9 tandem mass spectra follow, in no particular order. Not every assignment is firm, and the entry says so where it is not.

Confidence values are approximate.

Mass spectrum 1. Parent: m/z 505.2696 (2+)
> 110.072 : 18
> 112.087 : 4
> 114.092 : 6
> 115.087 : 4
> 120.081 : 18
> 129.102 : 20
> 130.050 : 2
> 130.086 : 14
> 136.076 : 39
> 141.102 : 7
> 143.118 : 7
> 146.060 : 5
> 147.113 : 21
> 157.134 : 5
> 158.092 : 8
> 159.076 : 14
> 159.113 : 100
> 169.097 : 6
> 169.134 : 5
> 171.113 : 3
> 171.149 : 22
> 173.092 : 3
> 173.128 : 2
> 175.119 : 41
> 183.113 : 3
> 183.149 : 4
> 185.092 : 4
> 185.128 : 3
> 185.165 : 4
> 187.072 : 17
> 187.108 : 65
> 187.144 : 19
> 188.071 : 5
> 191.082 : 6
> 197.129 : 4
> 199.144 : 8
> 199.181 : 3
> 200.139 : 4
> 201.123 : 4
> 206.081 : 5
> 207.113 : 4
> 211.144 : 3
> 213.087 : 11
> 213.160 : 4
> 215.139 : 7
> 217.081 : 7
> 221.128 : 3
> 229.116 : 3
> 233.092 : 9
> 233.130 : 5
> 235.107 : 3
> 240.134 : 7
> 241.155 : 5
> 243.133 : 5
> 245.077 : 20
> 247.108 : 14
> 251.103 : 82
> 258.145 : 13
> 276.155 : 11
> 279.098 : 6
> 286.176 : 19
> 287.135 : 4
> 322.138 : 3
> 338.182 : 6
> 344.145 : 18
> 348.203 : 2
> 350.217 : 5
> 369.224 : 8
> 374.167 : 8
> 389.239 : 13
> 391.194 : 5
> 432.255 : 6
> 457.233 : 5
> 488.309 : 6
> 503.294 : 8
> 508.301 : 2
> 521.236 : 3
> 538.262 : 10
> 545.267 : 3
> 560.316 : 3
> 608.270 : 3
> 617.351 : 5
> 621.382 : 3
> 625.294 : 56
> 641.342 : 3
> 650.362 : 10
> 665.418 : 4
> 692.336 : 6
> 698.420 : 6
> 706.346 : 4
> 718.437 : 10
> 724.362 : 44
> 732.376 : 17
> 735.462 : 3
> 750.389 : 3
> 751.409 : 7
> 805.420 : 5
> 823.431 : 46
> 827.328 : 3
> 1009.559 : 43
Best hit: SVVVSFSER (prob. 95%)
Mods: none
Bond coverage: 6 of 8
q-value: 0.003
Measured neutral mass: 1008.525 Da
Explained peaks:
175.119,y1+
391.194,y3+
538.262,y4+
625.294,y5+
724.362,y6+
823.431,y7+
187.108,b2+
286.176,b3+
158.092,y1-NH3+
287.135,y2-NH3+
374.167,y3-NH3+
521.236,y4-NH3+
608.270,y5-NH3+
706.346,y6-H2O+
805.420,y7-H2O+
169.097,b2-H2O+
159.113,a2+
322.138,int SFS
112.087,immonium R-NH3
120.081,immonium F

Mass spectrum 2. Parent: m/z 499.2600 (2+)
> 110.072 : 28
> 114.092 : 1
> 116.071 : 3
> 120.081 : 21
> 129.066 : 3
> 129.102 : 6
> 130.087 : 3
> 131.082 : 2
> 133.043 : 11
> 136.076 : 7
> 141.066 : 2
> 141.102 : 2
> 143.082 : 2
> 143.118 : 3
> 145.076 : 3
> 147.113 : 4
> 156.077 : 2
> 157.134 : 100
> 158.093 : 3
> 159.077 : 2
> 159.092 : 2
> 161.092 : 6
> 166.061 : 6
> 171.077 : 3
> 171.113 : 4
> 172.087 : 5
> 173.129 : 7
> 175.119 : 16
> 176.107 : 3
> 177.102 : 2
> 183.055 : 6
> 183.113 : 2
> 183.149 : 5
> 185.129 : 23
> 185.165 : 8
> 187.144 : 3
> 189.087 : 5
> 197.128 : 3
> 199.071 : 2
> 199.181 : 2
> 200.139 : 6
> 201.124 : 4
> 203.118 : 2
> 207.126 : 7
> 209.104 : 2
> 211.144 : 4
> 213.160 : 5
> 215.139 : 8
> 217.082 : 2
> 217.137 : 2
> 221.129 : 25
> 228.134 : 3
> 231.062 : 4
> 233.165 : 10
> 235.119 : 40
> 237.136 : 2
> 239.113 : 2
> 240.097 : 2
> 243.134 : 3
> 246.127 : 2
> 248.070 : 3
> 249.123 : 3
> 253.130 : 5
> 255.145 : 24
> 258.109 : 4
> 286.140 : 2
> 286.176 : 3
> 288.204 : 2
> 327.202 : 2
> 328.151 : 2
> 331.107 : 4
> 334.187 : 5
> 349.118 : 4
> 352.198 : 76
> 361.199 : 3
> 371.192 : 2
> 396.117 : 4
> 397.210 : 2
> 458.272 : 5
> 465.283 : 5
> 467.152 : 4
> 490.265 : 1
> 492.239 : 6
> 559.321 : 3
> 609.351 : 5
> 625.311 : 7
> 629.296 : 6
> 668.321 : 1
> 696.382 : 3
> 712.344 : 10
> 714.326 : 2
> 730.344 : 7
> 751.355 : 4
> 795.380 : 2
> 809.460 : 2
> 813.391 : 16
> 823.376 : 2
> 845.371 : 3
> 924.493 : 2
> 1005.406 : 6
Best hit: AITSC[Carbamidomethyl]LPHV (prob. 95%)
Mods: carbamidomethylation on C5
Bond coverage: 6 of 8
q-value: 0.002
Measured neutral mass: 996.505 Da
Explained peaks:
255.145,y2+
352.198,y3+
465.283,y4+
625.311,y5+
712.344,y6+
813.391,y7+
185.129,b2+
286.176,b3+
237.136,y2-H2O+
334.187,y3-H2O+
795.380,y7-H2O+
157.134,a2+
161.092,int TS-CO
171.077,int TS-H2O
183.149,int LP-CO
187.144,int IT-CO
189.087,int TS
197.128,int IT-H2O
207.126,int PH-CO
211.144,int LP
215.139,int IT
235.119,int PH
248.070,int SC[Carbamidomethyl]
331.107,int TSC[Carbamidomethyl]-H2O
349.118,int TSC[Carbamidomethyl]
110.072,immonium H
133.043,immonium C(cam)

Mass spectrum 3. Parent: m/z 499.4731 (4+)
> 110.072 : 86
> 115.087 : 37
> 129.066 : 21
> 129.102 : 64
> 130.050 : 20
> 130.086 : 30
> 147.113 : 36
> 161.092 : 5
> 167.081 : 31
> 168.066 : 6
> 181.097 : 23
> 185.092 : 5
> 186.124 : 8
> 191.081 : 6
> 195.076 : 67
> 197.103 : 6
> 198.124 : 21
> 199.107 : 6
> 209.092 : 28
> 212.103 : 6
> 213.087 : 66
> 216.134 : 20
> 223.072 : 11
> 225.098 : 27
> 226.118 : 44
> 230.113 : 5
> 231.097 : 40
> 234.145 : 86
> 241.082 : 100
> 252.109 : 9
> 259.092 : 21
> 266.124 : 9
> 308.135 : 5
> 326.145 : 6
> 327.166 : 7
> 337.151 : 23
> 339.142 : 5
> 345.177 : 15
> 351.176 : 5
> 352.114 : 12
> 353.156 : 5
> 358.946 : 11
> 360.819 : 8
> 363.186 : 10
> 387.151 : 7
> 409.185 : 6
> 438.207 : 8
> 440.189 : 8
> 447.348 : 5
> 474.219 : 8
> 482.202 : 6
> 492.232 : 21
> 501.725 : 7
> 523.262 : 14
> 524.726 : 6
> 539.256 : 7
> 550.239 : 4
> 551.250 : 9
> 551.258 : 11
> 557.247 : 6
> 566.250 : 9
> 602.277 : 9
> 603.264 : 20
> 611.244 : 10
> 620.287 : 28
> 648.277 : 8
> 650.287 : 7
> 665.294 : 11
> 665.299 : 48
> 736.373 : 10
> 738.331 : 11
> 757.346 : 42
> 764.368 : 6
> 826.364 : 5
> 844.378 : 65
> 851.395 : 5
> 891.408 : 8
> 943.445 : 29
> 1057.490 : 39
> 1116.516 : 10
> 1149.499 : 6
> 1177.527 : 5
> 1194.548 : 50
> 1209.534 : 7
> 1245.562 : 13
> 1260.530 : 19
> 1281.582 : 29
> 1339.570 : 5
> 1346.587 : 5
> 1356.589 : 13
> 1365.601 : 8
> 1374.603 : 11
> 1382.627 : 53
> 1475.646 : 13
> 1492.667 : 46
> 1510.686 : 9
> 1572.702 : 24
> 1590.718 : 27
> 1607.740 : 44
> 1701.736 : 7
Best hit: EEEPQTSHNVSHQEESK (prob. 99%)
Mods: none
Bond coverage: 15 of 16
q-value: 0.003
Measured neutral mass: 1993.863 Da
Explained peaks:
147.113,y1+
234.145,y2+
363.186,y3+
492.232,y4+
620.287,y5+
757.346,y6+
844.378,y7+
943.445,y8+
1057.490,y9+
1194.548,y10+
1281.582,y11+
1382.627,y12+
1510.686,y13+
1607.740,y14+
259.092,b2+
129.102,y1-H2O+
130.086,y1-NH3+
216.134,y2-H2O+
345.177,y3-H2O+
474.219,y4-H2O+
602.277,y5-H2O+
603.264,y5-NH3+
826.364,y7-H2O+
1177.527,y10-NH3+
1365.601,y12-NH3+
1492.667,y13-H2O+
1590.718,y14-NH3+
241.082,b2-H2O+
231.097,a2+
197.103,int SH-CO
198.124,int PQ-CO
212.103,int QT-H2O
225.098,int SH
226.118,int PQ
230.113,int QT
252.109,int HN
266.124,int HQ
308.135,int TSH-H2O
326.145,int TSH
327.166,int PQT
339.142,int SHN
351.176,int HNV
353.156,int SHQ
387.151,int QEE
438.207,int SHNV
440.189,int TSHN
482.202,int SHQE
551.258,int PQTSH
665.299,int PQTSHN
110.072,immonium H

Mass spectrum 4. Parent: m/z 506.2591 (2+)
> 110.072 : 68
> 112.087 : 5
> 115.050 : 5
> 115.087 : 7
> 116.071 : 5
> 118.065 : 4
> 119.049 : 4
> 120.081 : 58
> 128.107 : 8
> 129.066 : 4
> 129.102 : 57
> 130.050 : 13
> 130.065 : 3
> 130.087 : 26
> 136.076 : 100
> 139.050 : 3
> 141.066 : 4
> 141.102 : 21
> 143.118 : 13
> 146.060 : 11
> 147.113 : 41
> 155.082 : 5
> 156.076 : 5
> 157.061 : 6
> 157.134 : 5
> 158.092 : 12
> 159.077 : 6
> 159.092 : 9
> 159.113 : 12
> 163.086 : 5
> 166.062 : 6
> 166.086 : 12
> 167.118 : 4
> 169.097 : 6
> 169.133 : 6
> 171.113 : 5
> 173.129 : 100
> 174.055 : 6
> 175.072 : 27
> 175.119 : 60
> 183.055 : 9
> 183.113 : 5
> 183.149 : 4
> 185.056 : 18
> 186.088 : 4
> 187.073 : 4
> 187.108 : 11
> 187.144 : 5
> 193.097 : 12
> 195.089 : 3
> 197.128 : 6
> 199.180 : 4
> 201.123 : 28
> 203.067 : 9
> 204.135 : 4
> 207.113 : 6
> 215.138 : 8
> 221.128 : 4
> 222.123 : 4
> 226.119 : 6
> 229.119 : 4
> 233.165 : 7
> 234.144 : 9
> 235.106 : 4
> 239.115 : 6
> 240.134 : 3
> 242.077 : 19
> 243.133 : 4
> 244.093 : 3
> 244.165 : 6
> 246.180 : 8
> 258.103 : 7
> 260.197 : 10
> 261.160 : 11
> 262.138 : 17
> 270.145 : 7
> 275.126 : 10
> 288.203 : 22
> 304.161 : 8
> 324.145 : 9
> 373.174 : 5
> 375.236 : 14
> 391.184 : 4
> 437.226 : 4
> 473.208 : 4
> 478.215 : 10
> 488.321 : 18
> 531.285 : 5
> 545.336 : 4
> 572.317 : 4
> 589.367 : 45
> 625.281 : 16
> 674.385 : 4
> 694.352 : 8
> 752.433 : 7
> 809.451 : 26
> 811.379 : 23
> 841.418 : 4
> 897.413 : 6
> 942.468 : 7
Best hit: DSGYTLTVR (prob. 95%)
Mods: none
Bond coverage: 6 of 8
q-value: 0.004
Measured neutral mass: 1010.504 Da
Explained peaks:
175.119,y1+
375.236,y3+
488.321,y4+
589.367,y5+
752.433,y6+
809.451,y7+
203.067,b2+
158.092,y1-NH3+
185.056,b2-H2O+
242.077,b3-H2O+
175.072,a2+
112.087,immonium R-NH3
136.076,immonium Y

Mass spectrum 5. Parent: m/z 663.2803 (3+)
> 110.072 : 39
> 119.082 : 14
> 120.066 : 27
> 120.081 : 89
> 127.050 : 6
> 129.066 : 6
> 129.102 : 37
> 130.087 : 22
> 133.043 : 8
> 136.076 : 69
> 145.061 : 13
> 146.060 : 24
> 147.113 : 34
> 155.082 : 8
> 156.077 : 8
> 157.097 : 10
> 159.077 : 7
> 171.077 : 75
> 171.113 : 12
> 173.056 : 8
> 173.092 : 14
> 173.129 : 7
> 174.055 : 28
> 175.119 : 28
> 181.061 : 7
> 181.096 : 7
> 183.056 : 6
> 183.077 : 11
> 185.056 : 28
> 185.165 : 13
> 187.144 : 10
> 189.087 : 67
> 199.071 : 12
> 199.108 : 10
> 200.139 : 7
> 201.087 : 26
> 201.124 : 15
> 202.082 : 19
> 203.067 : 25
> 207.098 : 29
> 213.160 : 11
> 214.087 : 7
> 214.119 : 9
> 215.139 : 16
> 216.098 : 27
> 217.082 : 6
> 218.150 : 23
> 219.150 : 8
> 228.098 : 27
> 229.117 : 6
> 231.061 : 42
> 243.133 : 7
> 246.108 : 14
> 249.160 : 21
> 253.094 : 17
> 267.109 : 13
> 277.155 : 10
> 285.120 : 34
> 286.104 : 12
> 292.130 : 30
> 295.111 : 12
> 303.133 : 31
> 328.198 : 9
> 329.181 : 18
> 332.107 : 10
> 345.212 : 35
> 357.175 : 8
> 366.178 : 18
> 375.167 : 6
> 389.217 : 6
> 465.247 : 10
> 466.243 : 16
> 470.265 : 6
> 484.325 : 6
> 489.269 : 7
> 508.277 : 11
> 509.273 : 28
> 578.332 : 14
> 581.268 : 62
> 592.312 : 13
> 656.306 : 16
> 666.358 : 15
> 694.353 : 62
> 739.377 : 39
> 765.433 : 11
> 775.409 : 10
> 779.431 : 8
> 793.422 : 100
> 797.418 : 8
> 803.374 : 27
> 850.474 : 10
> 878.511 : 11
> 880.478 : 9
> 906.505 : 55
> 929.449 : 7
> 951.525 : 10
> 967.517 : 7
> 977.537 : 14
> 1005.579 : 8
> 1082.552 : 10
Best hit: unknown
Measured neutral mass: 1986.819 Da

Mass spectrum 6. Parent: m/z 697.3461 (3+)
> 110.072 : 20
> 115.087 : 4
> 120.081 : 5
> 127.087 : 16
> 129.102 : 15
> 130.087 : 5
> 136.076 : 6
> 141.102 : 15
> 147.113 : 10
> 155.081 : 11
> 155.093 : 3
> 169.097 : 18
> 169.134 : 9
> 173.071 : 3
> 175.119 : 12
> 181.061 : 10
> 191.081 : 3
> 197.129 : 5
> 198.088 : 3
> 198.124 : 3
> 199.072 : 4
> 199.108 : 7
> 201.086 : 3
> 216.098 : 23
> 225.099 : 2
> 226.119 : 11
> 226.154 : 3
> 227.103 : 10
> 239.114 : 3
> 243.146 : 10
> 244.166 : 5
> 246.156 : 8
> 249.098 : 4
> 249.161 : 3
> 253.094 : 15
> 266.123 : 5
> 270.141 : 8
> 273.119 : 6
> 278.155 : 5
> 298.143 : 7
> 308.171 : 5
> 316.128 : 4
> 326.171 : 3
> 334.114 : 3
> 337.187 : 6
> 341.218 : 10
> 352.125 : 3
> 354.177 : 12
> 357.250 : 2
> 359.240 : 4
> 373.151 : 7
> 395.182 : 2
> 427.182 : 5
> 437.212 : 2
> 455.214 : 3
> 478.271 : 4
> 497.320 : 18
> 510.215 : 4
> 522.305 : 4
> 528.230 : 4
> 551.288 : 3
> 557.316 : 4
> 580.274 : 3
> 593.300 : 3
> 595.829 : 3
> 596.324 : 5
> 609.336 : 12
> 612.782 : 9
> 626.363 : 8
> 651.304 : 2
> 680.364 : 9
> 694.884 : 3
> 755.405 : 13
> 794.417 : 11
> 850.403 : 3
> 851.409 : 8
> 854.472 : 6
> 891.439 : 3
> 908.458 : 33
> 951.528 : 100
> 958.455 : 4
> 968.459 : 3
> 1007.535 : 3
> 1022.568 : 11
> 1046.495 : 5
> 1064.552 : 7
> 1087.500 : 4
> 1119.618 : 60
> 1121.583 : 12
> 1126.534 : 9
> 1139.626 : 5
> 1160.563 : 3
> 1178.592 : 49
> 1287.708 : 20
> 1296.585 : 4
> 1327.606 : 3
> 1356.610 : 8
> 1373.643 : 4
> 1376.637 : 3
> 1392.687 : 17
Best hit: no confident match
Measured neutral mass: 2089.016 Da

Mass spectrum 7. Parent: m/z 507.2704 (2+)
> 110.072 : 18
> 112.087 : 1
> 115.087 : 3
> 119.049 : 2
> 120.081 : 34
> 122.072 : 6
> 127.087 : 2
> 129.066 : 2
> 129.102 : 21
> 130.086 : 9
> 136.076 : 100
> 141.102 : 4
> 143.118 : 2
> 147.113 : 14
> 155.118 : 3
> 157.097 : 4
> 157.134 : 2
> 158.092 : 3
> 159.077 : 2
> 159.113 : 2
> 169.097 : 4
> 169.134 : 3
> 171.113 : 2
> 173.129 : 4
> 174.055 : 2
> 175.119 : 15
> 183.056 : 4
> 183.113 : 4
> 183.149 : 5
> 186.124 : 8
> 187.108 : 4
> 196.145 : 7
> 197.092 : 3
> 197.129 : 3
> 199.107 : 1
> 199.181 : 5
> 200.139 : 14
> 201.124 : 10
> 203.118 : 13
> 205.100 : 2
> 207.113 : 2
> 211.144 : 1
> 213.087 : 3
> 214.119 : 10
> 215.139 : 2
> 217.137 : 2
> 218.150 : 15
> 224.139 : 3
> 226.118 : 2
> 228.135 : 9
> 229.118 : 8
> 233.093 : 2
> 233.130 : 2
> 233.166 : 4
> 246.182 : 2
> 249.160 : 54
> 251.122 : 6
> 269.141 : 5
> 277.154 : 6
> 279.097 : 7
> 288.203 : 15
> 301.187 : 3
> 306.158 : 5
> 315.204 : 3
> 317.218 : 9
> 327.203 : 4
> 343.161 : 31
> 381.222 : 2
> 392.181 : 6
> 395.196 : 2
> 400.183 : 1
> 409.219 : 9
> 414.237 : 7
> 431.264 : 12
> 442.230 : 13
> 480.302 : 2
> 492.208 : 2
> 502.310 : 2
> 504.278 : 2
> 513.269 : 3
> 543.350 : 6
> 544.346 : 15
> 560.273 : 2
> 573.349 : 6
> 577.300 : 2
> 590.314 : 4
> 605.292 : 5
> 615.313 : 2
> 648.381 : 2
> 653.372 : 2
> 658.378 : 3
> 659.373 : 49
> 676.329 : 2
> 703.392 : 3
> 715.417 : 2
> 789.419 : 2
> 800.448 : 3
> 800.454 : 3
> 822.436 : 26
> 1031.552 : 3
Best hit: no peptide assigned
Measured neutral mass: 1012.526 Da

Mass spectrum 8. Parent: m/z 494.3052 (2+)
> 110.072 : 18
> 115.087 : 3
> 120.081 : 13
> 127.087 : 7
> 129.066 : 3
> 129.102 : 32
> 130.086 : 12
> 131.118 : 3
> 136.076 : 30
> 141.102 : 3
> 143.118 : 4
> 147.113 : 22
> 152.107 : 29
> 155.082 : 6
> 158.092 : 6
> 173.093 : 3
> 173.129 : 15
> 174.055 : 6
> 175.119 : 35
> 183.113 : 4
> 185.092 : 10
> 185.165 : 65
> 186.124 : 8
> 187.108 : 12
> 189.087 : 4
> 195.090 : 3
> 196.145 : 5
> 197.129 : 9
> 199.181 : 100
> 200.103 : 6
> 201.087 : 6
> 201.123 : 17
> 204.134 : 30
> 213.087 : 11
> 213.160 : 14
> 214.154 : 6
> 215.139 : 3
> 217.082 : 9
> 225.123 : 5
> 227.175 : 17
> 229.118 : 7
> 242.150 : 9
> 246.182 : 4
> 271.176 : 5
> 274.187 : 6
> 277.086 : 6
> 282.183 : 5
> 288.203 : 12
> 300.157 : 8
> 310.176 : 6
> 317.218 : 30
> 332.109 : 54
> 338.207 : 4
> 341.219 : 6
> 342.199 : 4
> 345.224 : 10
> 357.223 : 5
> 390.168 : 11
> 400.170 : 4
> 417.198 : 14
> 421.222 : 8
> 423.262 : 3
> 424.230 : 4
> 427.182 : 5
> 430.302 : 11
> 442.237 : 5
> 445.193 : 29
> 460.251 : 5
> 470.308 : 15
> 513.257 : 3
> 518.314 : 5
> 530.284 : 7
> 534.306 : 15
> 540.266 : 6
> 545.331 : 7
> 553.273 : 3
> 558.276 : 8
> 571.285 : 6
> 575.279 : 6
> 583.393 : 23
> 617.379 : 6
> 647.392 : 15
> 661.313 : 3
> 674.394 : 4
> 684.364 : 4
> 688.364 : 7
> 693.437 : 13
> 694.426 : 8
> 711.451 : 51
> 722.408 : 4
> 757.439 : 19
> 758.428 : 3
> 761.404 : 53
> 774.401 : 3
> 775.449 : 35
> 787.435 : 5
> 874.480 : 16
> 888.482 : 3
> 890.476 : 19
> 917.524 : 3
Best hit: VIQIIM[Oxidation]VR (prob. 95%)
Mods: oxidation on M6
Bond coverage: 6 of 7
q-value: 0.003
Measured neutral mass: 986.596 Da
Explained peaks:
175.119,y1+
274.187,y2+
421.222,y3+
534.306,y4+
647.392,y5+
775.449,y6+
213.160,b2+
341.219,b3+
158.092,y1-NH3+
357.223,y3-CH4SO+
470.308,y4-CH4SO+
583.393,y5-CH4SO+
711.451,y6-CH4SO+
758.428,y6-NH3+
185.165,a2+

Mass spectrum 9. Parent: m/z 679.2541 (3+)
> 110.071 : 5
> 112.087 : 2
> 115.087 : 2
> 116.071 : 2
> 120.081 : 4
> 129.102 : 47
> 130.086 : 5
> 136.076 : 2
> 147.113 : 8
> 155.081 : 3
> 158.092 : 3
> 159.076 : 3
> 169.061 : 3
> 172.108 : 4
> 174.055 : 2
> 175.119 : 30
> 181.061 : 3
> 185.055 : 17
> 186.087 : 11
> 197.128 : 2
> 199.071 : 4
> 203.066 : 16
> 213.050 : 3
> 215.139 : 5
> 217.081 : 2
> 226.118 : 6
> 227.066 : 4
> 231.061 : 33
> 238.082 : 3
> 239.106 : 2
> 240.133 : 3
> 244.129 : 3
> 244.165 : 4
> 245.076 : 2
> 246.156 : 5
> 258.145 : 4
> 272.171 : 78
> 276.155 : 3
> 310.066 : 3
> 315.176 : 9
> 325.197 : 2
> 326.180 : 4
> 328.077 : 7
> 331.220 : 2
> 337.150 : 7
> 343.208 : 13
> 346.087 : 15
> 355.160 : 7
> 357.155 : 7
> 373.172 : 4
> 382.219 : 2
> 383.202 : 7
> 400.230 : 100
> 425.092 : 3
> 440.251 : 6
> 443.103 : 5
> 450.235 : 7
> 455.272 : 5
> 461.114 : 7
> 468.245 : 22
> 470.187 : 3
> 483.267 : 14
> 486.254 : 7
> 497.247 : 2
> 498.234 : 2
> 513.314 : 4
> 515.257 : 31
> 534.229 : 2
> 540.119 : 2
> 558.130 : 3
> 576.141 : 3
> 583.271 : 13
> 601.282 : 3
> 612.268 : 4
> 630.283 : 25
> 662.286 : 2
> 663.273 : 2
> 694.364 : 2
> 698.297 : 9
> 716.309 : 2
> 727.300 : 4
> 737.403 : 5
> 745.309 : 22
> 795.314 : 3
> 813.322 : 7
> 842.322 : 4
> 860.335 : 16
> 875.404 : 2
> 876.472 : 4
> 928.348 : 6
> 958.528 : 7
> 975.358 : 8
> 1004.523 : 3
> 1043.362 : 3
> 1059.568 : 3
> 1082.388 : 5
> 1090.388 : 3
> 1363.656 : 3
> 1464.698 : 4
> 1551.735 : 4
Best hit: no confident match
Measured neutral mass: 2034.740 Da

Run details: Species listed for the study: Spodoptera frugiperda and Trichoplusia ni. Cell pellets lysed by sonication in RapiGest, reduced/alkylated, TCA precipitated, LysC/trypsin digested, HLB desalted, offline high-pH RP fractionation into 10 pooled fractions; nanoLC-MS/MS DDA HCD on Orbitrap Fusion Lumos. Proteins were subjected to digestion with trypsin. Fragments with a clear isotope pattern were recalculated as singly charged ions.